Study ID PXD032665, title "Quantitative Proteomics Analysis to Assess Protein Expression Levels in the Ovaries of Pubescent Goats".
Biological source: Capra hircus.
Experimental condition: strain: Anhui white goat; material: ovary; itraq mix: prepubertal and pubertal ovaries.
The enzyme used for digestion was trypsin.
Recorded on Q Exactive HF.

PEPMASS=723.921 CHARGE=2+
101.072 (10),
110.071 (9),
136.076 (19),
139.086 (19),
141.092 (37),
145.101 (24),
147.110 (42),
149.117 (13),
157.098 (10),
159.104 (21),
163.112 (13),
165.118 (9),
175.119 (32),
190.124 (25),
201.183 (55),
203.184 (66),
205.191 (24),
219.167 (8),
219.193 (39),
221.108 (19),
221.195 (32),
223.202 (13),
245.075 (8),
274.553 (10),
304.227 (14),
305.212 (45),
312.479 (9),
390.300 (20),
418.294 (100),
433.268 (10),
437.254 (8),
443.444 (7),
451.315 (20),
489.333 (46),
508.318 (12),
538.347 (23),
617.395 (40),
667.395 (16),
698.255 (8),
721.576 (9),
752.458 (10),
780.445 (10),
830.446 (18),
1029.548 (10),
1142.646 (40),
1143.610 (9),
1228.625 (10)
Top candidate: [iTRAQ8plex]-LAQYESK[iTRAQ8plex] [98%]
Mods: an iTRAQ 8-plex tag on the N-terminus and an iTRAQ 8-plex tag on K7; Chemical formula: C51[13C]14H107N15[15N]2O19; Calculated mass: 1445.8340 Da; Explained intensity: 37%; Backbone bonds with an ion: 6 of 6; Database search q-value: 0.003; Observed mass: 1445.827 Da
Peak identities:
418.294,b1
489.333,b2
305.212,whole tag
617.395,b3
538.347,y2
451.315,y1
390.300,a1
136.076,imm. Y
830.446,y4
667.395,y3
780.445,b4
752.458,a4
101.072,imm. Q
1029.548,y6